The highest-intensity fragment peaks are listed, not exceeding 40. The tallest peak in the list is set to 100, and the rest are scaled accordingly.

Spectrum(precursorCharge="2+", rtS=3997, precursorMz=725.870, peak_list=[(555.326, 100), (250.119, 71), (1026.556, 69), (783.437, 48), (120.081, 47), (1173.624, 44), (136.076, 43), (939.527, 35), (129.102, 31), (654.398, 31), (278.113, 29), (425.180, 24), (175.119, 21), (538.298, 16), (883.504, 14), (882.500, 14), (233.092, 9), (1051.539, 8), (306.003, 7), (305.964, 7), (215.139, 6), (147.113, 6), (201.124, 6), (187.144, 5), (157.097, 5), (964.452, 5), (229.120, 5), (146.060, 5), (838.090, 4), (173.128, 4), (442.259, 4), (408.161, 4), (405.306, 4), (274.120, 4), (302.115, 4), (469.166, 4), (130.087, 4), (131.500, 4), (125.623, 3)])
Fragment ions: {"y1": 175.12, "y5": 555.33, "y6": 654.40, "y7": 783.44, "y8": 882.50, "y9": 939.53, "y10": 1026.56, "y11": 1173.62, "b2": 278.11, "b3": 425.18, "y5-NH3": 538.30, "b3-NH3": 408.16, "a2": 250.12, "internal GV-CO": 129.10, "internal GV": 157.10, "internal VE-CO": 201.12, "internal VE": 229.12, "imm(F)": 120.08, "imm(Y)": 136.08, "y8 isotope": 883.50}
Assignment: NYFSGVEVPPSVR 0.99
Calculated mass: 1449.7252 Da | Bonds covered: 8 of 12 | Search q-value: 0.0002 | From protein: Alanine--tRNA ligase (alaS, Q18BE7) | Measured neutral mass: 1449.725 Da

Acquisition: Species: Clostridioides difficile 630. Spore protein pellets in 8 M urea/100 mM NH4HCO3, sonicated, reduced (TCEP), alkylated (iodoacetamide), digested with Lys-C then trypsin, C18 desalted; nLC-1000 coupled to Q Exactive HF, DDA. Recorded for this sample: strain: 630; material: spores; extract: total spore proteins, urea 8 M. Digestion protease: trypsin. These are HCD spectra acquired on Q Exactive HF.